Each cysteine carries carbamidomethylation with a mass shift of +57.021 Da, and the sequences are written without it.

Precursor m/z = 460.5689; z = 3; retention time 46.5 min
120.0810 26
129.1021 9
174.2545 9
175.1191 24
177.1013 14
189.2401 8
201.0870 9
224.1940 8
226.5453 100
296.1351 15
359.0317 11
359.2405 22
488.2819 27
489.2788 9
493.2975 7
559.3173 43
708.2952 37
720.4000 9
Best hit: TGHPEDALAEALR
Estimated probability: 99%
Molecular formula: C58H94N18O21
Calculated monoisotopic mass: 1378.6841 Da
Mass error: +0.6 ppm
Protein match: Nuclear pore protein (FOMPIDRAFT_1051823, S8E3S0)
Position in protein: 357-369
Neutral mass: 1378.685 Da
Order taken from the database: T1-H3, P4-A7, A11-L12
Ions assigned:
120.0810 26 ?
129.1021 9 ?
174.2545 9 ?
175.1191 24 y(1)
177.1013 14 ?
189.2401 8 ?
201.0870 9 internal AE
224.1940 8 ?
226.5453 100 ?
296.1351 15 b(3)
359.0317 11 ?
359.2405 22 y(3)
488.2819 27 y(4)
489.2788 9 ?
493.2975 7 ?
559.3173 43 y(5)
708.2952 37 b(7)
720.4000 9 ?

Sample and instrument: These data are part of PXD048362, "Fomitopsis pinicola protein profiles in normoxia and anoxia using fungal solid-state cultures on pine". Source organism: Fomitopsis pinicola. The digest was prepared with trypsin. The experiment used Orbitrap Exploris 480 as its mass spectrometer.